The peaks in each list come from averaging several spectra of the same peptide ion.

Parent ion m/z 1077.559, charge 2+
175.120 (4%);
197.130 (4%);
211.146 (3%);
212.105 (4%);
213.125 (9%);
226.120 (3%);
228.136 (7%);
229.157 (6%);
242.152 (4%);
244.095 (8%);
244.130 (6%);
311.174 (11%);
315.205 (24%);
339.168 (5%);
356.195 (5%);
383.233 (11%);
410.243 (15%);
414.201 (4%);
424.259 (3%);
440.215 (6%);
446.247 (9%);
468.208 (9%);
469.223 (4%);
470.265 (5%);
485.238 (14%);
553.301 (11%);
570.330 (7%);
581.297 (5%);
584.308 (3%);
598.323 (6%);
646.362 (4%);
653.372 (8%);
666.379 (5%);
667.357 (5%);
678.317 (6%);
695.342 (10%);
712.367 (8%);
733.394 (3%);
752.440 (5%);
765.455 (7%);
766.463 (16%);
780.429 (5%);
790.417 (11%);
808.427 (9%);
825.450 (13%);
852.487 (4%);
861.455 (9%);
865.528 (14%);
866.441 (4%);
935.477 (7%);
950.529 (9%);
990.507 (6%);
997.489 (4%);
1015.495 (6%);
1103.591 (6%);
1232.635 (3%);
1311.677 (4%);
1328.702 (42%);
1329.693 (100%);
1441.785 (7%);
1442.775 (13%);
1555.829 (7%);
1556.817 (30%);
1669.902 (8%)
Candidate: AGLNEINLPELQ(+0.98)AGSSIMPAK, probability 99%
Elemental formula: C93H156N24O32S
Theoretical neutral mass: 2153.1038 Da
Bonds covered: 15 of 20
Source protein: Aspartate ammonia-lyase (aspA, P0AC38)
Position in protein: 307-327
Protein's organism: Escherichia coli
Order not fixed by the main ion series: A1-L3, S16-I17, P19-K21
Assigned peaks:
175.120 (4%) = n/a;
197.130 (4%) = n/a;
211.146 (3%) = internal-LP;
212.105 (4%) = n/a;
213.125 (9%) = n/a;
226.120 (3%) = n/a;
228.136 (7%) = internal-LN;
229.157 (6%) = n/a;
242.152 (4%) = b3;
244.095 (8%) = internal-NE;
244.130 (6%) = n/a;
311.174 (11%) = n/a;
315.205 (24%) = y3;
339.168 (5%) = b4-NH3;
356.195 (5%) = b4;
383.233 (11%) = n/a;
410.243 (15%) = n/a;
414.201 (4%) = internal-GLNE;
424.259 (3%) = n/a;
440.215 (6%) = n/a;
446.247 (9%) = y4;
468.208 (9%) = b5-NH3;
469.223 (4%) = n/a;
470.265 (5%) = internal-LNEI;
485.238 (14%) = b5;
553.301 (11%) = n/a;
570.330 (7%) = a6;
581.297 (5%) = b6-NH3;
584.308 (3%) = n/a;
598.323 (6%) = b6;
646.362 (4%) = y6;
653.372 (8%) = n/a;
666.379 (5%) = n/a;
667.357 (5%) = n/a;
678.317 (6%) = n/a;
695.342 (10%) = b7-NH3;
712.367 (8%) = b7;
733.394 (3%) = y7;
752.440 (5%) = n/a;
765.455 (7%) = n/a;
766.463 (16%) = n/a;
780.429 (5%) = n/a;
790.417 (11%) = y8;
808.427 (9%) = b8-NH3;
825.450 (13%) = b8;
852.487 (4%) = n/a;
861.455 (9%) = y9;
865.528 (14%) = n/a;
866.441 (4%) = n/a;
935.477 (7%) = n/a;
950.529 (9%) = n/a;
990.507 (6%) = y10;
997.489 (4%) = n/a;
1015.495 (6%) = n/a;
1103.591 (6%) = y11;
1232.635 (3%) = y12;
1311.677 (4%) = y13-H2O;
1328.702 (42%) = n/a;
1329.693 (100%) = y13;
1441.785 (7%) = n/a;
1442.775 (13%) = y14;
1555.829 (7%) = n/a;
1556.817 (30%) = y15;
1669.902 (8%) = y16

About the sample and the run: The specimen is from Escherichia coli. The fragmentation method was HCD.